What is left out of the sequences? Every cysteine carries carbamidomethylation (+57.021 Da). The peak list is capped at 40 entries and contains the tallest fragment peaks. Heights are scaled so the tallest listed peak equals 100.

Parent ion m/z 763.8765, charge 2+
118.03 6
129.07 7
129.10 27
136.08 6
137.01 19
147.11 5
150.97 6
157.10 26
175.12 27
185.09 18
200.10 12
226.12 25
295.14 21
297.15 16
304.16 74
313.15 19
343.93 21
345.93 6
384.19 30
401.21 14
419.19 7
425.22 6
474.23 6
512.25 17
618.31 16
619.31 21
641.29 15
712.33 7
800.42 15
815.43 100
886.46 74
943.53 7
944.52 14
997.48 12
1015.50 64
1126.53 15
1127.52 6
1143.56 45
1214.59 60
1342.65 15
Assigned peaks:
175.12  y1
304.16  y2
419.19  y3
619.31  y5
815.43  y7
886.46  y8
1015.50  y9
1143.56  y10
1214.59  y11
1342.65  y12
185.09  b2
313.15  b3
384.19  b4
512.25  b5
641.29  b6
712.33  b7
997.48  y9-18
1126.53  y10-17
295.14  b3-18
157.10  a2
200.10  int(QA)
226.12  int(PQ)
297.15  int(PQA)
425.22  int(PQAQ)
Assignment: SPQAQEAPVSIDER
Match probability: 0.99
Modifications: none | Molecular formula: C63H103N19O25 | Monoisotopic mass: 1525.7372 Da | Precursor error: +0.8 ppm | Explained intensity: 80% | Cleavages seen: 10 of 13 | Observed mass: 1525.738 Da

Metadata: The study's record names Macaca mulatta and Rattus norvegicus. The sample: material: dorsolateral prefrontal cortex; time: 25.3 years of age; age group: aged; extract: heat-stable fraction, total lysate (unenriched). Digestion was done with trypsin. The experiment used Q Exactive as its mass spectrometer.